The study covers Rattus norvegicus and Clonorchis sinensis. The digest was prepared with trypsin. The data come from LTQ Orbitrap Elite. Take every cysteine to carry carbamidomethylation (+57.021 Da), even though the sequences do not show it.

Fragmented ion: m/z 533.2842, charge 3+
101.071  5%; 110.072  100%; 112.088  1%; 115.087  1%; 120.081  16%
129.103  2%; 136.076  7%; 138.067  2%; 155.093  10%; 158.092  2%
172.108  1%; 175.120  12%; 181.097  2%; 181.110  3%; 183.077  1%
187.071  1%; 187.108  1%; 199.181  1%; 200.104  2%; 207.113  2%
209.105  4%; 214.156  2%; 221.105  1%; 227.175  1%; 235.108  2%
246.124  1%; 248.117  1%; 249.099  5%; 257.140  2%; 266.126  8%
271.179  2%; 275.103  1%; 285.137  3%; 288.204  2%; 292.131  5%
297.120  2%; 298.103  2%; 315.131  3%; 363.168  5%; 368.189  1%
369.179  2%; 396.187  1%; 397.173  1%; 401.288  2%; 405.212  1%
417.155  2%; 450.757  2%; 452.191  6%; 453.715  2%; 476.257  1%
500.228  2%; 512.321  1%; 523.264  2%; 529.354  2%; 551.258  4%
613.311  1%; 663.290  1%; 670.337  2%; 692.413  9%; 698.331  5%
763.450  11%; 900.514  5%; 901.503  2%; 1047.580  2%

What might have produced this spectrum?
#1 HQADVFHAYQILR - 0.99

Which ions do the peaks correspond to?
immonium Q = 101.071, immonium H = 110.072, immonium R-17 = 112.088, immonium F = 120.081, immonium Y = 136.076, y1-17 = 158.092, int(QA-28) = 172.108, y1 = 175.120, int(HA-28) = 181.110, int(AD) = 187.071, int(IL-28) = 199.181, int(QA) = 200.104, int(AY-28) = 207.113, int(HA) = 209.105, int(IL) = 227.175, int(AY) = 235.108, b2-18 = 248.117, b2-17 = 249.099, int(FH-28) = 257.140, b2 = 266.126, y2-17 = 271.179, int(FH) = 285.137, y2 = 288.204, int(YQ) = 292.131, int(QAD) = 315.131, int(AYQ) = 363.168, y3 = 401.288, int(YQI) = 405.212, y7^2 = 450.757, b4 = 452.191, b8^2 = 453.715, int(HAYQ) = 500.228, y4-17 = 512.321, a5 = 523.264, y4 = 529.354, b5 = 551.258, a6 = 670.337, y5 = 692.413, b6 = 698.331, y6 = 763.450, y7 = 900.514, y8 = 1047.580